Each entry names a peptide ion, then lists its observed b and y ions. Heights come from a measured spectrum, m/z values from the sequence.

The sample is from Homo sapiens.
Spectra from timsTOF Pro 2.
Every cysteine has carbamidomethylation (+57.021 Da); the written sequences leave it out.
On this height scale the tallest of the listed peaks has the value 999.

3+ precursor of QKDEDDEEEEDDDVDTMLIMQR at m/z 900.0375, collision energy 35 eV
mz 1247.455 intens 336 <b10>; mz 1198.467 intens 284 <b20^2>; mz 1132.947 intens 333 <b19^2>; mz 1106.570 intens 301 <y9>; mz 1076.405 intens 330 <b18^2>; mz 1019.863 intens 419 <b17^2>; mz 1007.501 intens 313 <y8>; mz 984.414 intens 362 <y16^2>; mz 954.343 intens 324 <b16^2>; mz 903.819 intens 451 <b15^2>;
mz 892.474 intens 474 <y7>; mz 855.371 intens 175 <y14^2>; mz 846.306 intens 451 <b14^2>; mz 796.771 intens 591 <b13^2>; mz 791.427 intens 459 <y6>; mz 790.850 intens 290 <y13^2>; mz 731.284 intens 353 <b6>; mz 681.744 intens 75 <b11^2>; mz 660.386 intens 560 <y5>; mz 624.231 intens 370 <b10^2>;
mz 547.302 intens 408 <y4>; mz 434.218 intens 999 <y3>; mz 303.178 intens 267 <y2>

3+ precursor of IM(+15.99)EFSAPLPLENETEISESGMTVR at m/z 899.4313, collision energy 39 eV
mz 1487.709 intens 293 <b13>; mz 1452.663 intens 119 <y13>; mz 1209.578 intens 266 <y11>; mz 1115.581 intens 207 <b10>; mz 1108.530 intens 214 <y10>; mz 1080.528 intens 269 <y20^2>; mz 1037.012 intens 166 <y19^2>; mz 1002.496 intens 257 <b9>; mz 1001.494 intens 476 <y18^2>; mz 979.488 intens 440 <y9>;
mz 905.444 intens 442 <b8>; mz 896.425 intens 323 <y16^2>; mz 866.404 intens 283 <y8>; mz 792.360 intens 312 <b7>; mz 791.357 intens 350 <y14^2>; mz 779.372 intens 150 <y7>; mz 695.307 intens 999 <b6>; mz 650.329 intens 350 <y6>; mz 605.293 intens 93 <y11^2>; mz 563.297 intens 309 <y5>;
mz 537.238 intens 283 <b4>; mz 506.276 intens 461 <y4>; mz 490.247 intens 314 <y9^2>; mz 375.235 intens 457 <y3>; mz 274.187 intens 264 <y2>

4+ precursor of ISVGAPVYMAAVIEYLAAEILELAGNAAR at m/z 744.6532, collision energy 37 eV
mz 914.505 intens 683 <y9>; mz 801.421 intens 924 <y8>; mz 672.379 intens 901 <y7>; mz 559.295 intens 706 <y6>; mz 488.258 intens 999 <y5>; mz 431.236 intens 601 <y4>

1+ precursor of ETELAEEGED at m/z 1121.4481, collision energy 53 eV
mz 988.411 intens 435 <b9>; mz 891.358 intens 444 <y8>; mz 859.368 intens 514 <b8>; mz 802.346 intens 601 <b7>; mz 762.315 intens 357 <y7>; mz 673.304 intens 734 <b6>; mz 649.231 intens 584 <y6>; mz 578.194 intens 444 <y5>; mz 544.261 intens 485 <b5>; mz 473.224 intens 663 <b4>;
mz 449.151 intens 672 <y4>; mz 360.140 intens 999 <b3>

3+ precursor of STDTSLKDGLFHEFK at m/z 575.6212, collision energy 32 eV
mz 1120.579 intens 324 <y9>; mz 992.484 intens 702 <y8>; mz 905.421 intens 898 <b9>; mz 877.457 intens 601 <y7>; mz 820.435 intens 803 <y6>; mz 819.412 intens 520 <y14^2>; mz 768.888 intens 871 <y13^2>; mz 711.375 intens 682 <y12^2>; mz 707.351 intens 790 <y5>; mz 660.851 intens 695 <y11^2>;
mz 560.793 intens 999 <y9^2>; mz 560.283 intens 945 <y4>

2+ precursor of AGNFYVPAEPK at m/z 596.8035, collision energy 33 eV
mz 1121.563 intens 113 <y10>; mz 1064.541 intens 129 <y9>; mz 950.498 intens 157 <y8>; mz 949.441 intens 257 <b9>; mz 803.430 intens 281 <y7>; mz 652.309 intens 161 <b6>; mz 640.366 intens 742 <y6>; mz 553.241 intens 244 <b5>; mz 541.298 intens 999 <y5>; mz 444.245 intens 84 <y4>;
mz 390.177 intens 100 <b4>; mz 373.208 intens 142 <y3>; mz 244.166 intens 230 <y2>; mz 243.109 intens 111 <b3>

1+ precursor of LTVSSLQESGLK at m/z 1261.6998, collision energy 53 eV
mz 1115.594 intens 836 <b11>; mz 948.500 intens 751 <y9>; mz 861.468 intens 638 <y8>; mz 774.436 intens 843 <y7>; mz 729.414 intens 737 <b7>; mz 661.352 intens 942 <y6>; mz 601.356 intens 999 <b6>; mz 404.250 intens 680 <y4>; mz 317.218 intens 907 <y3>

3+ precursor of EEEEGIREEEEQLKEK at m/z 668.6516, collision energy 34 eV
mz 1101.469 intens 207 <b9>; mz 929.421 intens 179 <b15^2>; mz 903.478 intens 375 <y7>; mz 873.431 intens 902 <y14^2>; mz 864.900 intens 450 <b14^2>; mz 843.384 intens 306 <b7>; mz 808.910 intens 320 <y13^2>; mz 774.436 intens 281 <y6>; mz 744.389 intens 508 <y12^2>; mz 659.336 intens 999 <y10^2>;
mz 645.393 intens 538 <y5>; mz 615.760 intens 403 <b10^2>; mz 574.199 intens 389 <b5>; mz 551.238 intens 414 <b9^2>; mz 517.334 intens 375 <y4>; mz 517.178 intens 409 <b4>; mz 516.764 intens 320 <y8^2>; mz 404.250 intens 472 <y3>; mz 259.092 intens 375 <b2>

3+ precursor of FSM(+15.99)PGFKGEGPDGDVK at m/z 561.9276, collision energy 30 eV
mz 1001.490 intens 208 <y10>; mz 873.395 intens 636 <y9>; mz 768.854 intens 971 <y15^2>; mz 725.338 intens 747 <y14^2>; mz 719.801 intens 651 <b14^2>; mz 687.331 intens 328 <y7>; mz 651.820 intens 999 <y13^2>; mz 630.309 intens 599 <y6>; mz 533.257 intens 344 <y5>; mz 418.230 intens 571 <y4>;
mz 382.143 intens 196 <b3>; mz 361.208 intens 464 <y3>; mz 246.181 intens 460 <y2>

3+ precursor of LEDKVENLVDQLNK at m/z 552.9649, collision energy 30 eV
mz 1283.648 intens 300 <b11>; mz 1171.632 intens 234 <y10>; mz 941.494 intens 269 <b8>; mz 829.478 intens 283 <y7>; mz 828.410 intens 264 <b7>; mz 772.402 intens 335 <y13^2>; mz 716.394 intens 328 <y6>; mz 714.367 intens 101 <b6>; mz 707.880 intens 391 <y12^2>; mz 698.870 intens 391 <b12^2>;
mz 650.367 intens 330 <y11^2>; mz 617.325 intens 999 <y5>; mz 586.320 intens 353 <y10^2>; mz 585.324 intens 190 <b5>; mz 578.298 intens 232 <b10^2>; mz 502.298 intens 264 <y4>; mz 486.256 intens 500 <b4>; mz 414.709 intens 309 <b7^2>; mz 374.240 intens 285 <y3>; mz 358.161 intens 370 <b3>

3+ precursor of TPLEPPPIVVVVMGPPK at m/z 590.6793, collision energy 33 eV
mz 1043.614 intens 605 <b10>; mz 944.545 intens 530 <b9>; mz 925.554 intens 999 <y9>; mz 845.477 intens 933 <b8>; mz 826.486 intens 657 <y8>; mz 727.417 intens 994 <y7>; mz 635.340 intens 877 <b6>; mz 628.349 intens 872 <y6>; mz 538.287 intens 577 <b5>; mz 529.280 intens 127 <y5>;
mz 441.234 intens 642 <b4>; mz 398.240 intens 356 <y4>; mz 341.218 intens 816 <y3>; mz 312.192 intens 657 <b3>

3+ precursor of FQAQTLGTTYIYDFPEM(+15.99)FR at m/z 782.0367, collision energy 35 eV
mz 1502.716 intens 404 <b13>; mz 1497.672 intens 441 <y11>; mz 1233.561 intens 137 <y9>; mz 1120.477 intens 241 <y8>; mz 1111.542 intens 208 <b10>; mz 1099.017 intens 416 <y18^2>; mz 957.413 intens 541 <y7>; mz 948.479 intens 370 <b9>; mz 847.431 intens 562 <b8>; mz 842.387 intens 570 <y6>;
mz 828.374 intens 175 <y13^2>; mz 746.383 intens 350 <b7>; mz 695.318 intens 999 <y5>; mz 617.284 intens 895 <y9^2>; mz 598.265 intens 470 <y4>; mz 576.278 intens 545 <b5>; mz 475.230 intens 316 <b4>; mz 421.697 intens 712 <y6^2>; mz 348.163 intens 916 <y5^2>

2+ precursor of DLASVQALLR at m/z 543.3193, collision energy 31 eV
mz 970.604 intens 204 <y9>; mz 857.520 intens 807 <y8>; mz 798.436 intens 110 <b8>; mz 786.483 intens 561 <y7>; mz 699.451 intens 721 <y6>; mz 685.352 intens 162 <b7>; mz 600.383 intens 999 <y5>; mz 486.256 intens 74 <b5>; mz 472.324 intens 359 <y4>; mz 401.287 intens 267 <y3>;
mz 387.187 intens 137 <b4>; mz 300.155 intens 231 <b3>; mz 288.203 intens 177 <y2>; mz 229.118 intens 207 <b2>

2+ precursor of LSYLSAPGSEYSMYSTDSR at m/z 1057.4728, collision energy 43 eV
mz 1637.675 intens 254 <y15>; mz 1550.643 intens 214 <y14>; mz 1479.606 intens 388 <y13>; mz 1386.625 intens 446 <b13>; mz 1382.553 intens 348 <y12>; mz 1168.552 intens 490 <b11>; mz 1109.457 intens 415 <y9>; mz 946.393 intens 129 <y8>; mz 728.321 intens 999 <y6>; mz 635.340 intens 999 <b6>;
mz 565.258 intens 847 <y5>; mz 564.303 intens 450 <b5>; mz 478.226 intens 441 <y4>; mz 477.271 intens 513 <b4>; mz 377.178 intens 772 <y3>; mz 364.187 intens 500 <b3>